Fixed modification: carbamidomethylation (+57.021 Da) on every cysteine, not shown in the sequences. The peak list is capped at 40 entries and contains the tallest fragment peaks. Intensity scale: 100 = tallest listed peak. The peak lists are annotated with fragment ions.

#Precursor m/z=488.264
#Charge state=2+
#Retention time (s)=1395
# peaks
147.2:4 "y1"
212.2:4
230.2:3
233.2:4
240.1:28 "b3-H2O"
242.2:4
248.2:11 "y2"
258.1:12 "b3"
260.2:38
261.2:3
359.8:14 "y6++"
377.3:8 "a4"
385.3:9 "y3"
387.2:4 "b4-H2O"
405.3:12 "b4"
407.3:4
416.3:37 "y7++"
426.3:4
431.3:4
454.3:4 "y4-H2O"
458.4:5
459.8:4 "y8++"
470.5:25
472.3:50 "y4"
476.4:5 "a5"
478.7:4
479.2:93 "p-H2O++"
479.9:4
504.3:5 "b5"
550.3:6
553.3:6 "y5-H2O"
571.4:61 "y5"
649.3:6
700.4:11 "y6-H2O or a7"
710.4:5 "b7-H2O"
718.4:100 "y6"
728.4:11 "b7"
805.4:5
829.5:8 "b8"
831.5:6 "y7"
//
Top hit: GSIFVSHTK (prob. 0.99)
Modifications: none; Share of listed intensity explained: 81%; Backbone bonds with an ion: 8 of 8; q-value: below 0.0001; Observed mass: 974.513 Da

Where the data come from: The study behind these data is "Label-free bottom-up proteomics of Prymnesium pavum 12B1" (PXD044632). The sample comes from Prymnesium parvum. Recorded for this sample: strain: 12B1; material: lyophilized cell pellet; extract: tryptic peptides (urea/SDS lysate). Digested with trypsin. The mass spectrometer used was Orbitrap Fusion, with CID as the fragmentation method. The fragment scans are low resolution (about ±0.5 m/z).